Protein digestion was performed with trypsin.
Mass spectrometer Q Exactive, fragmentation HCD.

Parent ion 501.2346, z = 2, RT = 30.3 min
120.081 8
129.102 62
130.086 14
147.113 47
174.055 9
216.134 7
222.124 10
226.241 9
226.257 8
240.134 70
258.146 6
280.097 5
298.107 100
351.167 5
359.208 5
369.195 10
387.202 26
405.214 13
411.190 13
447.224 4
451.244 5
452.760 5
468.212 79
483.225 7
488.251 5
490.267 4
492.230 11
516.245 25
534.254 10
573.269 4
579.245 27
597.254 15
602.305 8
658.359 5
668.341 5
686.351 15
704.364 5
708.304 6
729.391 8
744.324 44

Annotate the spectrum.
147.113 (y1 +K), 298.107 (y2 +C(triox)), 411.190 (y3 +L), 468.212 (y4 +G), 597.254 (y5 +E), 744.324 (y6 +F), 258.146 (b2 +EK), 405.214 (b3 +F), 534.254 (b4 +E), 704.364 (b6 +GL), 129.102 (y1-H2O), 130.086 (y1-NH3), 280.097 (y2-H2O), 579.245 (y5-H2O), 240.134 (b2-H2O), 387.202 (b3-H2O), 516.245 (b4-H2O), 573.269 (b5-H2O), 686.351 (b6-H2O), 492.230 (precursor-H2O++), 447.224 (int(FEGL)), 120.081 (Imm-F)

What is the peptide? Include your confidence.
  EKFEGLC(triox)K | 90%

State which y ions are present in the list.
y1, y2, y3, y4, y5 and y6.

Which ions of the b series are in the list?
b2, b3, b4 and b6.